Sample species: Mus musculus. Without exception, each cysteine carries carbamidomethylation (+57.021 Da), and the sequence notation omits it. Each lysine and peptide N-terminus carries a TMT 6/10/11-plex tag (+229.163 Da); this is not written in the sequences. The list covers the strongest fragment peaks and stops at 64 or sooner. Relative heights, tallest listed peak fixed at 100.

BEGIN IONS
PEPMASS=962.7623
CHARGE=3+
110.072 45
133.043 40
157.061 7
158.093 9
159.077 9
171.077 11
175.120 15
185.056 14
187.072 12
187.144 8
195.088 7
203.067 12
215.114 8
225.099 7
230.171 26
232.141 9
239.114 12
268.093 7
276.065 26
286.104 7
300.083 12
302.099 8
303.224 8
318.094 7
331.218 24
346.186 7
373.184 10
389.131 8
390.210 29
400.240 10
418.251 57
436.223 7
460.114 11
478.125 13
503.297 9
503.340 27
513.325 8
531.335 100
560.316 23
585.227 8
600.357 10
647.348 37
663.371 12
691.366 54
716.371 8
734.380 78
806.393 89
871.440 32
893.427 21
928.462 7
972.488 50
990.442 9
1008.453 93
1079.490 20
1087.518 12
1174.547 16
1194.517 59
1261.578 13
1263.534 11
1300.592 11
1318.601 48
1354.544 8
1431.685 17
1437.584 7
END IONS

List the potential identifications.
TSICDSDAN[Deamidated]CTLGSSDTHSSGIGTGR, 0.99

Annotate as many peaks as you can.
110.072 is imm(H); 133.043 is imm(C(cam)); 158.093 is y1-NH3; 159.077 is internal GT; 175.120 is y1; 185.056 is internal DS-H2O; 187.072 is internal DA; 203.067 is internal DS; 215.114 is y2-NH3; 225.099 is internal HS; 230.171 is tag ion; 232.141 is y2; 239.114 is internal TH; 276.065 is internal CD; 300.083 is internal DSD-H2O; 302.099 is internal DAN[Deamidated]; 303.224 is a1; 318.094 is internal DSD; 331.218 is b1; 373.184 is y4-NH3; 389.131 is internal DSDA; 390.210 is y4; 400.240 is b2-H2O; 418.251 is b2; 436.223 is y9^2; 478.125 is internal CDSD; 503.297 is y5; 503.340 is a3; 513.325 is b3-H2O; 531.335 is b3; 560.316 is y6; 647.348 is y7; 663.371 is a4; 691.366 is b4; 734.380 is y8; 806.393 is b5; 871.440 is y9; 893.427 is b6; 972.488 is y10; 990.442 is b7-H2O; 1008.453 is b7; 1079.490 is b8; 1087.518 is y11; 1174.547 is y12; 1194.517 is b9; 1261.578 is y13; 1300.592 is y14-H2O; 1318.601 is y14; 1354.544 is b10; 1431.685 is y15; 1437.584 is b11-H2O